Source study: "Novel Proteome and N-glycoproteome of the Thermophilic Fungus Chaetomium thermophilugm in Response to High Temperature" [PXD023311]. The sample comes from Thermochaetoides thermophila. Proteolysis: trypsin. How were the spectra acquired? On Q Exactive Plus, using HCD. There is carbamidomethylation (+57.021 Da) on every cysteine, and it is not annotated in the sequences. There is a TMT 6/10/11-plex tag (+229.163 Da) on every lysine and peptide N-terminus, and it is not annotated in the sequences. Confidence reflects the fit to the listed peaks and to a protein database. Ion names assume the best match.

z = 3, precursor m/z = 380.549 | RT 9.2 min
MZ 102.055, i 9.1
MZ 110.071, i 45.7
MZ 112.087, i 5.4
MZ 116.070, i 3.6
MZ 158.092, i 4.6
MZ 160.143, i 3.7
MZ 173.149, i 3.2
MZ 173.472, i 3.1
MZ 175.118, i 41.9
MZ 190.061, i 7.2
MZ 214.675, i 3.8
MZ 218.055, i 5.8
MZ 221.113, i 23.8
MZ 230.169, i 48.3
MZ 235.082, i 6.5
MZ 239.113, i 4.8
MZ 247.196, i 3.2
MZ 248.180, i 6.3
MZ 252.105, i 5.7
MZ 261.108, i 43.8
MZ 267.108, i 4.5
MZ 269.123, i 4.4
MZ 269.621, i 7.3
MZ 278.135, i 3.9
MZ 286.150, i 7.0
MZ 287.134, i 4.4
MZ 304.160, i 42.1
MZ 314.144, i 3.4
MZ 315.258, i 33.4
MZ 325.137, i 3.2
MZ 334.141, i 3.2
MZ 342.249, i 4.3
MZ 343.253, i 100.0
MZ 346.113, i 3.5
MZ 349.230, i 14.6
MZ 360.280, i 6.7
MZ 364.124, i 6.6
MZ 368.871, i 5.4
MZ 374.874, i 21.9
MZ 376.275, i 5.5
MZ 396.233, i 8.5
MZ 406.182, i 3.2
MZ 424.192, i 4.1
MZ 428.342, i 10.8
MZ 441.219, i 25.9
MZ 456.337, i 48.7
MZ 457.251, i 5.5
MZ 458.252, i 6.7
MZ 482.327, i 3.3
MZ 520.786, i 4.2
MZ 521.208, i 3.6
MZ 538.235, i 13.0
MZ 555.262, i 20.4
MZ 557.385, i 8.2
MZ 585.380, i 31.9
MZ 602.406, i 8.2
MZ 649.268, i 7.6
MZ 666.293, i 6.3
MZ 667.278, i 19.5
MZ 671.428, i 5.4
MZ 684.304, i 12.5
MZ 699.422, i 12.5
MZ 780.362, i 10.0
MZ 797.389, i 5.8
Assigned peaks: y1 at 175.118 | y2 at 304.160 | y3 at 441.219 | y3++ at 221.113 | y4 at 555.262 | y4++ at 278.135 | y5 at 684.304 | y6 at 797.389 | b1 at 343.253 | b2 at 456.337 | b3 at 585.380 | b4 at 699.422 | y1-NH3 at 158.092 | y2-H2O at 286.150 | y2-NH3 at 287.134 | y3-NH3 at 424.192 | y4-NH3 at 538.235 | y4-NH3++ at 269.621 | y5-H2O at 666.293 | y5-NH3 at 667.278 | y5-NH3++ at 334.141 | y6-NH3 at 780.362 | a1 at 315.258 | a2 at 428.342 | a3 at 557.385 | a4 at 671.428 | prec-NH3+++ at 374.874 | internal HE-CO at 239.113 | internal HE at 267.108 | imm. E at 102.055 | imm. H at 110.071 | imm. R-NH3 at 112.087 | cleaved tag at 230.169
Putative peptide: LIENHER
ID confidence: 0.99
Close rivals: nothing close
Modifications: only the fixed ones; Chemical formula: C46[13C]4H83N14[15N]O15; Bonds covered: 6 of 6